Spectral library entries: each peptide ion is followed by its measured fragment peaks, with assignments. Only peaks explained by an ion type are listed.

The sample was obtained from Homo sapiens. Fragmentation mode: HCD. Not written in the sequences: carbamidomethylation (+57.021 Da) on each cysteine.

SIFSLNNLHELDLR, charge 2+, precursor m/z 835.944
120.08 0.06 F immonium
158.09 0.01 y(1)-NH3
173.13 0.12 a(2)
175.12 0.09 y(1)
201.12 0.09 b(2)
235.11 0.02 internal-FS
271.18 0.03 y(2)-NH3
288.20 1.00 y(2)
330.18 0.03 b(3)-H2O
348.19 0.04 b(3)
403.23 0.06 y(3)
417.21 0.06 b(4)-H2O
435.22 0.04 b(4)
462.23 0.01 internal-FSLN
516.31 0.07 y(4)
530.30 0.03 b(5)-H2O
618.84 0.01 y(10)^2
645.36 0.11 y(5)
662.35 0.05 b(6)
727.38 0.02 y(12)-NH3^2
735.89 0.08 y(12)^2
759.37 0.01 b(7)-NH3
782.41 0.21 y(6)
826.94 0.02 precursor-H2O^2
827.44 0.09 precursor-NH3^2
871.47 0.01 b(8)-H2O
872.46 0.02 b(8)-NH3
889.48 0.03 b(8)
895.50 0.06 y(7)
992.52 0.01 y(8)-NH3
1009.54 0.09 y(8)
1026.53 0.04 b(9)
1106.56 0.01 y(9)-NH3
1123.58 0.13 y(9)
1155.58 0.03 b(10)
1236.67 0.03 y(10)
1268.67 0.02 b(11)
1323.70 0.04 y(11)
1366.66 0.03 b(12)-NH3
1383.69 0.15 b(12)
1470.78 0.02 y(12)
Confidence: 0.99

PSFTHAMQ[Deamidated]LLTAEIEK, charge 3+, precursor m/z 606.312
185.09 0.08 b(2)
187.14 0.03 internal-LT-CO
197.13 0.03 internal-LT-H2O
199.18 0.12 internal-LL-CO
201.09 0.03 internal-AE
215.14 0.10 internal-LT
227.18 0.05 internal-LL
243.13 0.07 internal-Q[Deamidated]L
258.14 0.16 y(2)-H2O
276.15 0.18 y(2)
285.64 0.38 b(5)^2
302.14 0.13 internal-TAE
321.16 0.40 b(6)^2
386.68 0.10 b(7)^2
389.24 0.16 y(3)
415.22 0.10 internal-LTAE
433.21 0.06 b(4)
451.20 0.68 b(8)^2
507.74 0.35 b(9)^2
518.28 0.13 y(4)
542.27 0.07 a(5)
564.29 0.03 b(10)^2
570.27 0.13 b(5)
589.32 0.33 y(5)
600.31 0.08 precursor-H2O^3
614.80 0.03 b(11)^2
641.31 0.28 b(6)
690.37 1.00 y(6)
692.86 0.11 y(12)^2
743.39 0.05 y(13)^2
772.34 0.10 b(7)
785.43 0.06 y(7)-H2O
803.45 0.63 y(7)
816.92 0.08 y(14)^2
851.43 0.08 y(15)-H2O^2
860.44 0.29 y(15)^2
883.38 0.05 b(8)-H2O
901.38 0.42 b(8)
916.54 0.27 y(8)
986.48 0.03 a(9)
996.45 0.05 b(9)-H2O
1014.47 0.40 b(9)
1045.57 0.19 y(9)
1127.56 0.08 b(10)
1176.61 0.21 y(10)
1247.65 0.11 y(11)
Confidence: 0.99

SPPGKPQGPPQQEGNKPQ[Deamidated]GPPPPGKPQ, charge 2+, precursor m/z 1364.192
157.10 0.16 a(2)
185.09 0.12 b(2)
244.13 0.08 y(2)
264.13 0.19 b(3)-H2O
283.18 0.23 internal-PGK
339.17 0.04 b(4)
380.23 0.34 internal-PPGK
467.26 0.25 b(5)
477.28 0.08 internal-PPGKP
574.34 0.06 internal-PPPPGK
623.35 0.23 y(6)
692.37 0.10 b(7)
720.41 0.20 y(7)
749.40 0.11 b(8)
817.46 0.24 y(8)
874.48 0.25 y(9)
990.01 0.08 y(19)^2
1009.52 0.11 y(20)-H2O^2
1100.58 0.28 y(11)
1122.56 0.09 y(22)-NH3^2
1131.07 1.00 y(22)^2
1195.12 0.04 y(23)^2
1195.62 0.09 y(23)^2 13C
1199.62 0.08 b(12)
1223.63 0.04 y(24)^2
1233.63 0.07 b(25)-H2O^2
1242.64 0.89 b(25)^2
1272.16 0.76 y(25)^2
1291.17 0.07 b(26)^2
1320.69 0.22 y(26)^2
1328.66 0.09 b(13)
1355.20 0.46 precursor-H2O^2
1355.69 0.96 precursor-NH3^2
1399.74 0.17 y(14)
1627.83 0.16 b(16)
1853.92 0.09 b(18)
1910.94 0.10 b(19)
1979.01 0.10 y(19)
Confidence: 0.90

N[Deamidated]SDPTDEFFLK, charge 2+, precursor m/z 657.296
120.08 0.10 F immonium
129.10 0.13 y(1)-H2O
130.09 0.12 y(1)-NH3
147.11 0.25 y(1)
171.11 0.13 internal-PT-CO
175.07 0.37 a(2)
181.10 0.02 internal-PT-H2O
185.06 0.69 b(2)-H2O
185.09 0.07 internal-DP-CO
199.11 0.10 internal-PT
203.07 0.24 b(2)
213.09 0.06 internal-DP
260.20 0.17 y(2)
296.12 0.05 internal-DPT-H2O
300.08 0.40 b(3)-H2O
314.13 0.13 internal-DPT
318.09 0.09 b(3)
392.15 0.06 internal-DEF
407.26 0.19 y(3)
424.18 0.04 internal-EFF
443.18 0.12 internal-PTDE
489.75 0.02 y(8)-H2O^2
498.76 0.68 y(8)^2
554.33 0.19 y(4)
556.27 0.02 y(9)^2
590.25 0.12 internal-PTDEF
683.38 0.17 y(5)
737.31 0.13 internal-PTDEFF
798.40 0.39 y(6)
881.43 0.07 y(7)-H2O
899.45 0.54 y(7)
978.49 0.08 y(8)-H2O
996.50 1.00 y(8)
1111.52 0.14 y(9)
Confidence: 0.99

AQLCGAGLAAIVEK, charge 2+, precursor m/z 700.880
101.07 0.04 Q immonium
102.05 0.04 E immonium
129.07 0.04 internal-GA
129.10 0.10 y(1)-H2O
130.09 0.06 y(1)-NH3
133.04 0.06 C(cam) immonium
147.11 0.11 y(1)
172.11 0.05 a(2)
183.08 0.28 b(2)-NH3
186.09 0.04 internal-GAG
200.10 1.00 b(2)
229.12 0.04 internal-VE
242.15 0.05 internal-QL
246.13 0.05 internal-LC-CO
258.14 0.07 y(2)-H2O
274.12 0.07 internal-LC
276.16 0.09 y(2)
289.10 0.05 internal-CGA
313.19 0.23 b(3)
375.22 0.16 y(3)
459.20 0.04 internal-QLCG
488.31 0.09 y(4)
513.21 0.04 b(5)-NH3
530.23 0.05 b(5)
559.35 0.11 y(5)
601.27 0.08 b(6)
630.38 0.11 y(6)
800.49 0.16 y(8)
871.52 0.04 y(9)
928.54 0.29 y(10)
1088.57 0.20 y(11)
1201.65 0.13 y(12)
Confidence: 0.99

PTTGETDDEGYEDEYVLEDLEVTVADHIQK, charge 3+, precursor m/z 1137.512
136.07 1.00 Y immonium
147.11 0.07 y(1)
171.11 0.07 a(2)
181.10 0.07 b(2)-H2O
185.16 0.06 internal-VL-CO
201.12 0.06 internal-VT
213.16 0.09 internal-VL
215.14 0.08 internal-LE-CO
227.06 0.08 internal-DE-H2O
243.13 0.20 internal-LE
245.07 0.30 internal-DE
258.14 0.08 y(2)-NH3
275.17 0.10 y(2)
282.14 0.09 b(3)-H2O
324.13 0.08 internal-ADH
356.11 0.08 internal-EDE-H2O
358.16 0.30 internal-LED
374.12 0.11 internal-EDE
388.25 0.11 y(3)
408.14 0.10 internal-YED
437.21 0.08 internal-ADHI
457.22 0.09 internal-VLED
486.22 0.17 b(5)
525.31 0.39 y(4)
587.27 0.07 b(6)
623.31 0.06 y(5)-NH3
640.34 0.18 y(5)
702.29 0.13 b(7)
711.37 0.35 y(6)
810.44 0.21 y(7)
817.31 0.15 b(8)
911.49 0.46 y(8)
946.36 0.23 b(9)
985.37 0.11 b(10)-H2O
1003.38 0.17 b(10)
1010.56 0.35 y(9)
1121.60 0.06 y(10)-H2O
1139.60 0.29 y(10)
1148.43 0.10 b(11)-H2O
1166.44 0.15 b(11)
1252.68 0.15 y(11)
1295.48 0.17 b(12)
1367.70 0.24 y(12)
1410.51 0.23 b(13)
1496.75 0.27 y(13)
1521.53 0.10 b(14)-H2O
1539.55 0.43 b(14)
1609.84 0.25 y(14)
1702.61 0.15 b(15)
1708.91 0.08 y(15)
Confidence: 0.99